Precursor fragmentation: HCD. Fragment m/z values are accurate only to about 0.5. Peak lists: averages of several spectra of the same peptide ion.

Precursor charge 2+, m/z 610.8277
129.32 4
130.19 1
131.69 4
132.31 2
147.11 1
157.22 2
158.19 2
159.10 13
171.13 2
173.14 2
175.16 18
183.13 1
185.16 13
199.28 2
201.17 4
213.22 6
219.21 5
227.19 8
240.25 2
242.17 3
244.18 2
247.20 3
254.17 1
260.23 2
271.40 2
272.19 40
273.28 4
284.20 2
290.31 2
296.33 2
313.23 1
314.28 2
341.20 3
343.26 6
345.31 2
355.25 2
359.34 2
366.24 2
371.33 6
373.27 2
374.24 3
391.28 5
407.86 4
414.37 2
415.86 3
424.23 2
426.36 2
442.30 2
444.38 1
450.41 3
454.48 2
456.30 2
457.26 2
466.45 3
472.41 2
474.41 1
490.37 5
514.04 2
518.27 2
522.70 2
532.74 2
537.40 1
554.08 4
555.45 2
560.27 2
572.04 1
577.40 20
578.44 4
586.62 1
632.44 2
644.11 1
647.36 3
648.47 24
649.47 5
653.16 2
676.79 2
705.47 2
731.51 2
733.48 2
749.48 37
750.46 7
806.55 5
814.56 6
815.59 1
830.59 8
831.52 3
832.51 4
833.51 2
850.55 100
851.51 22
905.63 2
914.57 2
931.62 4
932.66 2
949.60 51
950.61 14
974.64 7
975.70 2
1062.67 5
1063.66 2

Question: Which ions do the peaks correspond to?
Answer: y(1)-H2O = 157.22; b(2) = 159.10; y(1) = 175.16; b(3) = 272.19; a(4) = 343.26; b(4) = 371.33; y(3)-H2O = 373.27; y(3)-NH3 = 374.24; y(3) = 391.28; b(5)-H2O = 454.48; b(5) = 472.41; y(4) = 490.37; y(5) = 577.40; y(5) isotope = 578.44; y(6) = 648.47; y(6) isotope = 649.47; y(7) = 749.48; y(7) isotope = 750.46; b(9) = 830.59; b(9) isotope = 831.52; y(8)-H2O = 832.51; y(8) = 850.55; y(8) isotope = 851.51; y(9) = 949.60; y(9) isotope = 950.61; y(10) = 1062.67; y(10) isotope = 1063.66

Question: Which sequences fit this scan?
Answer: SAIVTTASVTDR (prob. 0.99)

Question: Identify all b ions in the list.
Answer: b2, b3, b4, b5 and b9.